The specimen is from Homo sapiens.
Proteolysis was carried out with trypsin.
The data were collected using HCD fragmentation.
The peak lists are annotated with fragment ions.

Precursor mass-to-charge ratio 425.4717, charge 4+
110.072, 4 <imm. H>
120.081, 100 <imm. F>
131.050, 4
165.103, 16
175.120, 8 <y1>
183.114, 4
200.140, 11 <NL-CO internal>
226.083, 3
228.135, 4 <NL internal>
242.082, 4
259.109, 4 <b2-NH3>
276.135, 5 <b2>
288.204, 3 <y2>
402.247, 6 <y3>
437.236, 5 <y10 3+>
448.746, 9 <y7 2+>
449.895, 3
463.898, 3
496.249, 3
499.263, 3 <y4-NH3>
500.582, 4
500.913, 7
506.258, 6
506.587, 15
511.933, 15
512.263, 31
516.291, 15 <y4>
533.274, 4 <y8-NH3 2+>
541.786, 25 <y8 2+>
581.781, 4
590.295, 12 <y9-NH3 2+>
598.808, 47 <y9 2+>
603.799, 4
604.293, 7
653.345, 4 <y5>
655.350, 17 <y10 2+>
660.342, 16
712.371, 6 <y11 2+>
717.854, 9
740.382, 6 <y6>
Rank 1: FQNLNWRSHNNLR (confidence 0.99)
Modified residues: none
Elemental formula: C74H111N27O20
Precursor error: +4.6 ppm
Explained intensity: 66%
Order not shown by the fragments: F1-Q2